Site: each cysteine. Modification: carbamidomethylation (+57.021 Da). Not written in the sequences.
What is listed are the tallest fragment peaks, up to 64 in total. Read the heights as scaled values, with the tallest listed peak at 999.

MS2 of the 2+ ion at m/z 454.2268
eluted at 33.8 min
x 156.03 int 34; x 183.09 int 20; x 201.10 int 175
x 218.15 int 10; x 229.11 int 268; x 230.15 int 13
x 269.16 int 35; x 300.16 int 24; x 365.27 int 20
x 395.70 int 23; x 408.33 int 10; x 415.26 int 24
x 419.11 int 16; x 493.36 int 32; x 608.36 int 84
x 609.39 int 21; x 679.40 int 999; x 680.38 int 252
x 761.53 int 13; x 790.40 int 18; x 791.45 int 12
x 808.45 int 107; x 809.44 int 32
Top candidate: VEADQFAK (90%)
Mods: none; Molecular formula: C40H62N10O14; Calculated mass: 906.4447 Da; Share of listed intensity explained: 93%; Bond coverage: 6 of 7; Species: Mesomycoplasma hyopneumoniae; Order taken from the database: A7-K8
Annotation: {"218.15": "y2", "365.27": "y3", "493.36": "y4", "608.36": "y5", "679.40": "y6", "808.45": "y7", "229.11": "b2", "300.16": "b3", "415.26": "b4", "790.40": "y7-18", "395.70": "y7-18^2+", "201.10": "a2 or y2-17", "609.39": "y5 iso1", "680.38": "y6 iso1", "809.44": "y7 iso1"}

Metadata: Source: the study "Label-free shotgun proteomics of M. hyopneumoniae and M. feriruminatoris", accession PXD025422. Species listed for the study: Mesomycoplasma hyopneumoniae 232 and Mycoplasma feriruminatoris. Recorded for this sample: strain: 232; material: cells; medium: Hayflick medium without glucose with 0.5% sodium pyruvate; time: 48 h growth. Digested with trypsin. MS2 spectra: CID, acquired on LTQ Orbitrap Velos. The fragment scans are low resolution (about ±0.5 m/z).